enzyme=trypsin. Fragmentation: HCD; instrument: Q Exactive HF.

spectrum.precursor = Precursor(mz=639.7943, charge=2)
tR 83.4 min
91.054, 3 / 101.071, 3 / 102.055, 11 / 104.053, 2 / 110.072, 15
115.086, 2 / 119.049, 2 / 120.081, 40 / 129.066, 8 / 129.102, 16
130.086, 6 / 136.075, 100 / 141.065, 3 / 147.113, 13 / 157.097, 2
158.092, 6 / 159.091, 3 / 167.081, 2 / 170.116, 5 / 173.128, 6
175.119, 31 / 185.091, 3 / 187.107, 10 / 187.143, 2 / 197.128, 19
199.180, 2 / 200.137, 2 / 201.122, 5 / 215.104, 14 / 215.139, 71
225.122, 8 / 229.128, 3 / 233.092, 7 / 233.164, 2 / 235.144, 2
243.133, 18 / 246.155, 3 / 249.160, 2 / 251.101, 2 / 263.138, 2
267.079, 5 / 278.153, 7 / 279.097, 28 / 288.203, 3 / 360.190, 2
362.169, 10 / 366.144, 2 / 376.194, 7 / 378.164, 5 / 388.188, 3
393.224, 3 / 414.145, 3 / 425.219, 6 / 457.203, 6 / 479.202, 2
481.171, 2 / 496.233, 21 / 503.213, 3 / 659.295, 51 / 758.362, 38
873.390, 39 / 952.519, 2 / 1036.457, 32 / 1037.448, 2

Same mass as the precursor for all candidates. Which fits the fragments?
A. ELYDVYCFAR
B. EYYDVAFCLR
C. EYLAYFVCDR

Which one? A, ELYDVYCFAR.

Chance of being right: 99%
Fragment annotation: 102.055 is a1; 120.081 is imm. F; 136.075 is imm. Y; 158.092 is y1-NH3; 175.119 is y1; 187.107 is internal-DV-CO; 215.104 is internal-DV; 215.139 is a2; 225.122 is b2-H2O; 229.128 is y2-NH3; 235.144 is internal-VY-CO; 243.133 is b2; 246.155 is y2; 251.101 is internal-YD-CO; 263.138 is internal-VY; 267.079 is internal-YC; 279.097 is internal-YD; 366.144 is internal-VYC; 376.194 is y3-NH3; 378.164 is internal-YDV; 388.188 is b3-H2O; 393.224 is y3; 414.145 is internal-YCF; 479.202 is y4-NH3; 481.171 is internal-DVYC; 496.233 is y4; 503.213 is b4-H2O; 659.295 is y5; 758.362 is y6; 873.390 is y7; 1036.457 is y8